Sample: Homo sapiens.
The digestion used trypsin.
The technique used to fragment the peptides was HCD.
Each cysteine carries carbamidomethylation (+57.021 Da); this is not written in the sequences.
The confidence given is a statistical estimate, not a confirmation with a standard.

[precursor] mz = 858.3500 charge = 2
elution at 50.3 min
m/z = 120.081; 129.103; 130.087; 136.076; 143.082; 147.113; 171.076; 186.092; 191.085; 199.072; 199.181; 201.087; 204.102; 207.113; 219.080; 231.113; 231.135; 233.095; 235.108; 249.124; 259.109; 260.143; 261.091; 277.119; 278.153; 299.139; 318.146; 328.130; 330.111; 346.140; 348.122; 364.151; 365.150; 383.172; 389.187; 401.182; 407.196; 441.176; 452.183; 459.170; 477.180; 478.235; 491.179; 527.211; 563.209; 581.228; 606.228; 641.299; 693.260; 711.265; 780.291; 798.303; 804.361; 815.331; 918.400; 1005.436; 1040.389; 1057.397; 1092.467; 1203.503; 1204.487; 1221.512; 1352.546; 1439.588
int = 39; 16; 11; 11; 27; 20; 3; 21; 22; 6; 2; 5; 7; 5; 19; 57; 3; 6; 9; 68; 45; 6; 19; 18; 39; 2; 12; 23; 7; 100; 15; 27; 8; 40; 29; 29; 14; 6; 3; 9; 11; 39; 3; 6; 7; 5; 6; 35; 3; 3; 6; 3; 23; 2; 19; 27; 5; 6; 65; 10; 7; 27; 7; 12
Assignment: EFSMESSNYYAEMK
How sure: near certain, 99%
Mods: none
Molecular formula: C74H106N16O27S2
Mass error: -0.0 ppm
Matched intensity: 76%
Bonds covered: 12 of 13
From protein: 5-hydroxytryptamine receptor 3A (HTR3A, P46098)
Position in protein: 220-233
Protein's organism: Homo sapiens
Peak labels:
- 346.140: b3-H2O
- 249.124: a2
- 1092.467: y9
- 259.109: b2-H2O
- 478.235: y4
- 278.153: y2
- 120.081: imm F
- 641.299: y5
- 389.187: y3-H2O
- 1005.436: y8
- 364.151: b3
- 1221.512: y10
- 804.361: y6
- 191.085: internal SM-CO
- 147.113: y1
- 918.400: y7
- 219.080: internal SM
- 261.091: internal ME
- 277.119: b2
- 129.103: y1-H2O
- 348.122: internal SME
- 407.196: y3
- 1439.588: y12
- 477.180: b4-H2O
- 130.087: y1-NH3
- 136.076: imm Y
- 1203.503: y10-H2O
- 235.108: internal FS
- 1204.487: y10-NH3
- 1352.546: y11
- 330.111: internal SME-H2O
- 233.095: internal ME-CO
- 527.211: internal YYAE
- 260.143: y2-H2O
- 780.291: b7-H2O
- 1057.397: b9-H2O
- 606.228: b5-H2O
- 441.176: internal NYY
- 207.113: internal FS-CO
- 201.087: internal AE
- 711.265: b6
- 693.260: b6-H2O
- 798.303: b7